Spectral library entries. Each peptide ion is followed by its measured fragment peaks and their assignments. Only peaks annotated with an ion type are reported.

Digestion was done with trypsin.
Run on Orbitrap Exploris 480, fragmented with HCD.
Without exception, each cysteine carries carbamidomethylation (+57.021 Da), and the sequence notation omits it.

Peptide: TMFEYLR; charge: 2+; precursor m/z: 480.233
727.377:1000[y5] 120.081:989[imm(F)] 205.100:593[a2] 104.053:328[imm(M)] 175.119:319[y1] 136.075:257[imm(Y)] 580.308:217[y4] 233.095:199[b2]
451.268:150[y3] 102.055:133[imm(E)] 440.181:87[int. FEY]
Chance of being right: 0.90

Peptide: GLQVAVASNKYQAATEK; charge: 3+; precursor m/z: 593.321
143.118:1000[a2] 101.071:729[imm(Q)] 690.859:720[y13^2] 129.102:694[y1-18] 171.113:580[b2] 136.076:552[imm(Y)] 740.394:494[y14^2] 147.113:477[y1]
299.171:472[b3] 810.401:443[y7] 605.806:389[y11^2] 655.339:347[y12^2] 570.288:252[y10^2] 795.909:220[y15-17^2] 804.420:192[y15^2] 130.086:191[y1-17]
200.139:177[int. QV-28] 228.134:151[int. QV] 102.055:144[imm(E)] 1139.569:142[y10] 377.206:133[y3] 1210.599:127[y11] 647.337:121[y6]
Chance of being right: 0.99

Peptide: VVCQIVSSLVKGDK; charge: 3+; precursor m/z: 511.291
171.149:1000[a2] 129.102:765[y1-18] 147.113:750[y1] 667.361:569[y12^2] 833.472:542[y8] 932.539:486[y9] 130.086:363[y1-17] 199.144:317[b2]
1045.621:309[y10] 133.043:264[imm(C(cam))] 578.834:241[y11-17^2] 546.328:237[y5] 746.440:172[y7] 319.160:148[y3]
Chance of being right: 0.99

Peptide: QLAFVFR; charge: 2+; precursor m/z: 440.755
639.361:1000[y5] 431.750:741[p-18^2] 120.081:685[imm(F)] 568.323:450[y4] 421.256:449[y3] 214.155:295[a2] 322.186:278[y2] 175.118:238[y1]
224.139:157[b2-18] 752.450:108[y6] 305.161:90[y2-17] 101.071:87[a1] 296.160:77[b3-17] 112.087:74[imm(R-17)] 225.121:69[b2-17] 242.150:66[b2]
Chance of being right: 0.99

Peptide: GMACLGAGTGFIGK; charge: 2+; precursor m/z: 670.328
807.435:1000[y9] 920.519:418[y10] 129.102:327[y1-18] 189.069:311[b2] 679.377:265[y7] 204.134:247[y2] 1080.542:218[y11] 147.113:206[y1]
161.074:199[a2] 260.106:196[b3] 750.414:182[y8] 133.043:179[imm(C(cam))] 120.081:168[imm(F)] 1151.587:137[y12] 317.217:121[y3] 420.135:88[b4]
521.309:81[y5] 130.086:80[y1-17] 104.053:75[imm(M)]
Chance of being right: 0.99

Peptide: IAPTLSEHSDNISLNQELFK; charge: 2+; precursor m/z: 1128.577
1037.017:1000[y18^2 iso1] 1036.522:719[y18^2] 294.180:210[y2] 978.524:202[y8] 1407.709:177[y12] 1028.013:167[y18-17^2] 1278.625:158[b12] 1544.769:146[y13]
1119.585:130[p-18^2] 778.409:117[y6] 1760.852:108[y15] 407.265:104[y3] 147.112:101[y1] 849.446:92[b8] 1205.651:91[y10] 1072.048:87[y19^2]
129.102:78[y1-18] 1027.514:77[y18-18^2] 881.423:73[y15^2 iso1] 1165.546:69[b11] 937.471:69[y16^2] 925.451:63[b17^2] 199.108:62[int. PT] 1320.685:60[y11]
536.307:59[y4] 880.922:59[y15^2] 1051.505:58[b10] 110.071:56[imm(H)] 772.890:51[y13^2] 1478.740:51[b14] 664.369:50[y5] 1673.822:49[y14]
Chance of being right: 0.99